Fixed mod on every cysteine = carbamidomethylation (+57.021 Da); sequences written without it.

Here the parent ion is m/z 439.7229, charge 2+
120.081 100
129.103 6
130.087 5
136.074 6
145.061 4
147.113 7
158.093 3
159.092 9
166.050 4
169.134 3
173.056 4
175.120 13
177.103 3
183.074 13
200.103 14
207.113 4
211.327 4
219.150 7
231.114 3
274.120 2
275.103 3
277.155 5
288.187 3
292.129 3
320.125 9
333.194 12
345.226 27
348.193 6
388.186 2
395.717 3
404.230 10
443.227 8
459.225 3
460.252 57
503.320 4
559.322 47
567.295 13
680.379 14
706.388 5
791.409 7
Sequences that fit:
#1 DGFVN(deam)GLR	confident
PTMs: deamidation on N5
Elemental formula: C38H59N11O13
Monoisotopic mass: 877.4294 Da
Precursor error: +2.1 ppm
Protein: LPS-assembly protein LptD (lptD, Q57E55)
Position in protein: 126-133
Precursor neutral mass: 877.431 Da
Fragment matches:
mz,ion
120.081,imm(F)
145.061,a_2
158.093,y_1-NH3
173.056,b_2
175.120,y_1
292.129,a_3
320.125,b_3
345.226,y_3
443.227,y_4-NH3
460.252,y_4
559.322,y_5
706.388,y_6

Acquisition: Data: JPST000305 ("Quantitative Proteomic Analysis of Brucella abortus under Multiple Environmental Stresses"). This one is from Brucella abortus. Conditions of this sample: strain: 104-M; material: cells. The digest was prepared with trypsin. Instrument of acquisition: Q Exactive.